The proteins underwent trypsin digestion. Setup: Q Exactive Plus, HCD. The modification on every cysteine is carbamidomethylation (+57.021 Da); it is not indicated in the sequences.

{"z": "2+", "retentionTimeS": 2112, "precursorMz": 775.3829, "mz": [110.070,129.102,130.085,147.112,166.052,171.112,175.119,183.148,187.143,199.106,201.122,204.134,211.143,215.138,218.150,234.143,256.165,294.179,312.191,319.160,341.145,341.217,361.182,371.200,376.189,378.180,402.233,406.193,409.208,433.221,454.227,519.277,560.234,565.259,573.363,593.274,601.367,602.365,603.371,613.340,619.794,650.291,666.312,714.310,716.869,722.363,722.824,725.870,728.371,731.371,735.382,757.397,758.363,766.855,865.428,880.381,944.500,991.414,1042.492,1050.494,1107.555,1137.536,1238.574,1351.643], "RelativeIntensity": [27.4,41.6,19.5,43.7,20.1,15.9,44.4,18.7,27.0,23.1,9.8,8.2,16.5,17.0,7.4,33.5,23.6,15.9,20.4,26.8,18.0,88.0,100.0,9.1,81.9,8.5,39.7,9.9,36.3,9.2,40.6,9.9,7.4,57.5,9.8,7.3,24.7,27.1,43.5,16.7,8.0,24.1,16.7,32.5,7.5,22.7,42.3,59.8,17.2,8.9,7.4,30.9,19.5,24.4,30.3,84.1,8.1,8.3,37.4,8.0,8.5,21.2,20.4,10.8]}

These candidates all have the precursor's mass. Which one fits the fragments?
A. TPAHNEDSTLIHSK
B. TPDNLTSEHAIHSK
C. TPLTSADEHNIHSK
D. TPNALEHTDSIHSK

C

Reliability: firm, 99%
Identified fragments: 147.112 = y1+, 234.143 = y2+, 371.200 = y3+, 735.382 = y6+, 1050.494 = y9+, 1137.536 = y10+, 1238.574 = y11+, 619.794 = y11++, 1351.643 = y12+, 199.106 = b2+, 312.191 = b3+, 129.102 = y1-H2O+, 130.085 = y1-NH3+, 294.179 = b3-H2O+, 650.291 = b12-NH3++, 171.112 = a2+, 110.070 = Imm-H